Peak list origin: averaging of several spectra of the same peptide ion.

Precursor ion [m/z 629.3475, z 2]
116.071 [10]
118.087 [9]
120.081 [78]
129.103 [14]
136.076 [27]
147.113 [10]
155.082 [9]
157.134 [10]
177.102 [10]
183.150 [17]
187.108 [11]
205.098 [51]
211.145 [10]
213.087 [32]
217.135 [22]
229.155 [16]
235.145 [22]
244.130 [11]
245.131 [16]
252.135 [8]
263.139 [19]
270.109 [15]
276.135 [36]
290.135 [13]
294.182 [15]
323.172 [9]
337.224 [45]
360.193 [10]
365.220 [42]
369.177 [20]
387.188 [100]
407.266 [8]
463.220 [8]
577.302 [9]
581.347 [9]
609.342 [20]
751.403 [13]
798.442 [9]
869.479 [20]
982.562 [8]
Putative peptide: FGALADLYIFK
Probability correct: 0.99
Close rivals: -
Modified residues: none | Molecular formula: C63H92N12O15 | Theoretical neutral mass: 1256.6805 Da | Matched intensity: 36% | Source protein: Protein SanA (sanA, P0AFY2) | Protein positions: 187-197 | Order taken from the database: F1-G2, D6-Y8
Explained peaks:
immonium F	120.081
y(1)-H2O	129.103
immonium Y	136.076
y(1)	147.113
a(2)	177.102
b(2)	205.098
b(3)	276.135
y(2)	294.182
y(3)	407.266
int ADLY	463.220
y(6)	798.442
y(7)	869.479
y(8)	982.562

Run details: Derived from Escherichia coli. Fragmentation method: HCD.